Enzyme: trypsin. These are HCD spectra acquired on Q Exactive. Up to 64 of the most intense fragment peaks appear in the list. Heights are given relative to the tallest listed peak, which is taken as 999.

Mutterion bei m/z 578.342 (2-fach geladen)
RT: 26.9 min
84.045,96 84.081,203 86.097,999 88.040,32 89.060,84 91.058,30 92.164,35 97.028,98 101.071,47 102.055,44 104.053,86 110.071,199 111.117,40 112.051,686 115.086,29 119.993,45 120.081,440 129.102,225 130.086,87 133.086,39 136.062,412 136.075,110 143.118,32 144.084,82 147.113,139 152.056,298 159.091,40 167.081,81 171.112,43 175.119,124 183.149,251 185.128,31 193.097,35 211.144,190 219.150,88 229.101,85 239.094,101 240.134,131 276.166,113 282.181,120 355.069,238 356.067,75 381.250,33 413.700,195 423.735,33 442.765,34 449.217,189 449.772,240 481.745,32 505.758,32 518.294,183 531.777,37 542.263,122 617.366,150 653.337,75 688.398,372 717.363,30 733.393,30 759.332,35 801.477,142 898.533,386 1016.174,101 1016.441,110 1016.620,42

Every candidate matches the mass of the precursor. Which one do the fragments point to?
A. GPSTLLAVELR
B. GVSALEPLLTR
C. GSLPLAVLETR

C, that is, GSLPLAVLETR.

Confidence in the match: firm
Identified fragments:
E-18 immonium	84.045
L/I immonium	86.097
E immonium	102.055
y1	175.119
b3-18	240.134
y2	276.166
PLA internal	282.181
PLAV internal	381.250
y8^2	449.772
y4	518.294
y5	617.366
y6	688.398
y7	801.477
y8	898.533